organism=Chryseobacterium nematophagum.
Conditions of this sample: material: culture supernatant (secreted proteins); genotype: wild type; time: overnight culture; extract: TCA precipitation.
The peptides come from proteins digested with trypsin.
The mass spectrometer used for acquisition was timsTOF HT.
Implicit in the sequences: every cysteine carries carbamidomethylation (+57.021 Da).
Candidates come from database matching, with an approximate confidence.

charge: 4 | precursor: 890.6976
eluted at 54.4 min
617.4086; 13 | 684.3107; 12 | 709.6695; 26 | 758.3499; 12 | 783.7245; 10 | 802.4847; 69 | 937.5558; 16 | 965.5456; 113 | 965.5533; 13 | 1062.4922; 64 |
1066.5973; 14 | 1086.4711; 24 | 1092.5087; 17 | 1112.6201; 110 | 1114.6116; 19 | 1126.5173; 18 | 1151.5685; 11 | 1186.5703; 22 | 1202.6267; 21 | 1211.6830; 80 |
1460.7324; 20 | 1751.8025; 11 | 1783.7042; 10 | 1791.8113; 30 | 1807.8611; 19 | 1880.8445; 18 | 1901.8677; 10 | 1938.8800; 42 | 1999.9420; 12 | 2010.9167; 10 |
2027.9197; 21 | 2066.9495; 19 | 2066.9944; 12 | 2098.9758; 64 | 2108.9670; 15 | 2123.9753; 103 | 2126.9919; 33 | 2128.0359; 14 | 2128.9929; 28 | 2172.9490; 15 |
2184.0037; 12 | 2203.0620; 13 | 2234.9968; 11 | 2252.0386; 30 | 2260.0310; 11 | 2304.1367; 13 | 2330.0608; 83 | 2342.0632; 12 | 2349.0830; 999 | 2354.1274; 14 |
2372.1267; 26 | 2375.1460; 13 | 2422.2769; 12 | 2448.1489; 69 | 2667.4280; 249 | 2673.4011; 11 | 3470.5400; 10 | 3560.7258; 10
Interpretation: KLVIYANYFVPQGQFTDDSGNPHIKEEFVGF, probability 0.90
Error: +4.3 ppm
Backbone bonds with an ion: 12 of 30
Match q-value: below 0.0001
Protein match: DUF4843 domain-containing protein (D1632_03605, A0A3M7LHJ0)
Location: 244-274
Protein's organism: Chryseobacterium nematophagum
Neutral mass: 3558.761 Da
Interpreted peaks: 1202.6267: y10 | 1460.7324: y13 | 1791.8113: y16 | 1938.8800: y17 | 2066.9495: y18 | 2123.9753: y19 | 1062.4922: y19++ | 2252.0386: y20 | 1126.5173: y20++ | 2349.0830: y21 | 2448.1489: y22 | 617.4086: b5 | 802.4847: b7 | 965.5456: b8 | 1112.6201: b9 | 1211.6830: b10 | 2234.9968: y20-NH3 | 937.5558: a8